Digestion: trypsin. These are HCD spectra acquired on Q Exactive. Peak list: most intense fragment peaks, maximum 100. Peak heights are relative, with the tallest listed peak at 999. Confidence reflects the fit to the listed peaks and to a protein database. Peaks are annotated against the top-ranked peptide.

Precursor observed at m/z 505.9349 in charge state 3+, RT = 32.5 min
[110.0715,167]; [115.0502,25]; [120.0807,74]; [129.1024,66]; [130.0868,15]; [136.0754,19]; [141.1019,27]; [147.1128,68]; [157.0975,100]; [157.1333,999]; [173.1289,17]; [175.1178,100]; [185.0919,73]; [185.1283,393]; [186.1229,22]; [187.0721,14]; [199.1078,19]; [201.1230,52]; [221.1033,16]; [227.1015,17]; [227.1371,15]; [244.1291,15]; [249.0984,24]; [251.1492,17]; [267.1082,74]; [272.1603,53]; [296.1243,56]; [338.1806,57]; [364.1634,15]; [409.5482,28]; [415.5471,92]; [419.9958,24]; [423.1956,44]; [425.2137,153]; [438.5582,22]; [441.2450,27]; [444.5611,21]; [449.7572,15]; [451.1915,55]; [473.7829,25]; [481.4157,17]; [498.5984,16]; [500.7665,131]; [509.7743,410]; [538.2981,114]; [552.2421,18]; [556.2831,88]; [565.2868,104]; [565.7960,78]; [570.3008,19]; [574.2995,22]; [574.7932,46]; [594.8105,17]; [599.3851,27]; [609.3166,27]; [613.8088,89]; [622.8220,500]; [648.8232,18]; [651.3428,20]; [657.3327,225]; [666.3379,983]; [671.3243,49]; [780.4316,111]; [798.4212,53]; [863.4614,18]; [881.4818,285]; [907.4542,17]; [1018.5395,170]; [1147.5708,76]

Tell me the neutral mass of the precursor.
In daltons, 1514.783, from (m/z − 1.00728) × 3.

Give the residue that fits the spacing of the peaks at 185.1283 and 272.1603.
The distance between the peaks is 87.0320, which fits the residue mass of serine (S), 87.0320.

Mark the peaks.
| m/z | ion |
|---|---|
| 110.0715 | imm H |
| 136.0754 | imm Y |
| 157.0975 | int SP-CO |
| 157.1333 | a2 |
| 173.1289 | int LS-CO |
| 175.1178 | y1 |
| 185.0919 | int SP |
| 185.1283 | b2 |
| 199.1078 | int PE-CO |
| 201.1230 | int LS |
| 227.1015 | int PE |
| 249.0984 | int EH-H2O |
| 267.1082 | int EH |
| 272.1603 | b3 |
| 338.1806 | y2 |
| 364.1634 | int PEH |
| 415.5471 | y9³⁺ |
| 425.2137 | y3 |
| 441.2450 | y6²⁺ |
| 444.5611 | y10³⁺ |
| 451.1915 | int SPEH |
| 500.7665 | y7-H2O²⁺ |
| 509.7743 | y7²⁺ |
| 538.2981 | y4 |
| 565.2868 | y8-H2O²⁺ |
| 574.2995 | y8²⁺ |
| 622.8220 | y9²⁺ |
| 657.3327 | y10-H2O²⁺ |
| 666.3379 | y10²⁺ |
| 780.4316 | y5 |
| 881.4818 | y6 |
| 1018.5395 | y7 |

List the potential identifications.
1) ALSPEHTK(gg)LSYR [0.99]